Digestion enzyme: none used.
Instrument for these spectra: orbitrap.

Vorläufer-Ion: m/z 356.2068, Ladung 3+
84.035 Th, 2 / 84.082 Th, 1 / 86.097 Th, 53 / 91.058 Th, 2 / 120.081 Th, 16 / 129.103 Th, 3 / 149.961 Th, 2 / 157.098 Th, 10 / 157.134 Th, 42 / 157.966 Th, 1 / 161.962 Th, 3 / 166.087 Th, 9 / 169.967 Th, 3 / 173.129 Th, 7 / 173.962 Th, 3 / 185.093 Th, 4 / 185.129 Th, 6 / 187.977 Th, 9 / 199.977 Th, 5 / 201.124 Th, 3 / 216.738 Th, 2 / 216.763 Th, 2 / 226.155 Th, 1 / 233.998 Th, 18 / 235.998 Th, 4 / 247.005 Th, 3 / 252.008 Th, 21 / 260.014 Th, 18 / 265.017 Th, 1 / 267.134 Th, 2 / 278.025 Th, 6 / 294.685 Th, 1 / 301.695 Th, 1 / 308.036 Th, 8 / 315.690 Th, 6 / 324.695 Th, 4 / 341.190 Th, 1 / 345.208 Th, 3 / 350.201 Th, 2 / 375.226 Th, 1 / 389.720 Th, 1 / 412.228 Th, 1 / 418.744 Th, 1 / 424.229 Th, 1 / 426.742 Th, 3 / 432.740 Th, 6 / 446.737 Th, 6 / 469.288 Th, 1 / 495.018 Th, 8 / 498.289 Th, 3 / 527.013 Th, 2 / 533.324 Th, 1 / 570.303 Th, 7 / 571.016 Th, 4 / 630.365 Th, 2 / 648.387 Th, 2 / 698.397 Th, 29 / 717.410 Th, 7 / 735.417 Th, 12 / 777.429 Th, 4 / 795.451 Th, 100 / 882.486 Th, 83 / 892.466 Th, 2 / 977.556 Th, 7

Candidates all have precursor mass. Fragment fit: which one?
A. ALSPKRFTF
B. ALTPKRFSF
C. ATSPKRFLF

A

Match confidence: confident
Interpreted peaks: 795.451 -> y6; 882.486 -> y7; 86.097 -> immonium L/I; 157.134 -> a2; 698.397 -> y5; 120.081 -> immonium F; 157.098 -> internal-SP-CO; 166.087 -> y1; 977.556 -> y8-H2O; 173.129 -> internal-LS-CO; 570.303 -> y4; 185.129 -> b2; 432.740 -> y7-H2O²⁺; 185.093 -> internal-SP; 201.124 -> internal-LS; 498.289 -> y8²⁺; 267.134 -> y2; 350.201 -> parent-H2O³⁺; 469.288 -> internal-SPKR; 226.155 -> internal-PK; 389.720 -> y6-NH3²⁺; 84.082 -> immonium K-NH3; 533.324 -> internal-KRFT; 341.190 -> y5-NH3²⁺